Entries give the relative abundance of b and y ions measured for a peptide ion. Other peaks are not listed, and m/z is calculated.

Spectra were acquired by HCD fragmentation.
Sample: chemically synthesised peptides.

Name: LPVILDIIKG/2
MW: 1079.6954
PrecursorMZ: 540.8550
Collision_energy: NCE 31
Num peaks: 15
204.134 350 y2
211.144 260 b2
310.213 300 b3
317.218 90 y3
423.297 120 b4
430.302 60 y4
484.313 999 y9^2+
536.381 40 b5
545.329 100 y5
651.408 280 b6
658.413 230 y6
764.492 160 b7
771.497 519 y7
870.566 380 y8
967.619 190 y9

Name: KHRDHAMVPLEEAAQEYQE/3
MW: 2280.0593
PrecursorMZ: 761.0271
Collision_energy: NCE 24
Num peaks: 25
148.060 213 y1
276.119 393 y2
337.678 22 b5^2+
373.196 34 b6^2+
438.716 112 b7^2+
439.182 123 y3
488.251 595 b8^2+
536.777 22 b9^2+
537.289 45 b4
568.225 34 y4
593.319 90 b10^2+
657.840 101 b11^2+
696.284 34 y5
722.362 213 b12^2+
757.880 337 b13^2+
767.321 22 y6
793.399 393 b14^2+
838.358 11 y7
857.428 460 b15^2+
876.426 11 b7
921.949 999 b16^2+
975.494 112 b8
1003.481 640 b17^2+
1067.510 146 b18^2+
1306.580 34 y11

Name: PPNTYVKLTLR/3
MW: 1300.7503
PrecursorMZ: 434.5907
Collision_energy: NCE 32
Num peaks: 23
175.119 260 y1
195.113 20 b2
251.671 20 y4^2+
288.203 110 y2
309.156 80 b3
315.719 80 y5^2+
365.253 20 y6^2+
389.251 639 y3
410.203 270 b4
446.784 50 y7^2+
457.261 40 b8^2+
497.308 110 y8^2+
502.335 999 y4
554.330 190 y9^2+
573.267 290 b5
602.856 460 y10^2+
630.430 539 y5
672.335 160 b6
729.498 230 y6
800.430 50 b7
892.561 130 y7
993.609 140 y8
1107.652 80 y9

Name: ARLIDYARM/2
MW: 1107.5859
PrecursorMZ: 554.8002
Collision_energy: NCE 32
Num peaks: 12
150.058 75 y1
228.146 100 b2
377.197 50 y3
454.314 75 b4
480.275 225 b8^2+
540.260 874 y4
569.341 999 b5
655.287 275 y5
732.404 225 b6
768.371 225 y6
803.441 200 b7
881.455 375 y7

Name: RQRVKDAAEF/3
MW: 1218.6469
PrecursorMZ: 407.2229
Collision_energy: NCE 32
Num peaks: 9
166.086 749 y1
221.138 30 b3^2+
334.719 60 b5^2+
392.233 569 b6^2+
427.751 270 b7^2+
441.268 50 b3
463.270 579 b8^2+
527.791 999 b9^2+
540.336 30 b4

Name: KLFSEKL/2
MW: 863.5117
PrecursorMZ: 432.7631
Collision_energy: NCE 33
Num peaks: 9
132.102 304 y1
242.186 217 b2
260.197 782 y2
389.239 261 y3
476.271 478 y4
605.329 521 b5
623.340 999 y5
733.424 174 b6
736.424 478 y6

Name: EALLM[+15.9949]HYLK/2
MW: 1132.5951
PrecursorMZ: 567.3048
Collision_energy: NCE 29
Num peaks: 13
147.113 559 y1
201.087 709 b2
260.197 350 y2
314.171 380 b3
410.723 350 y6^2+
423.260 290 y3
467.265 949 y7^2+
502.784 380 y8^2+
560.319 539 y4
707.354 969 y5
820.439 999 y6
933.523 699 y7
987.497 290 b8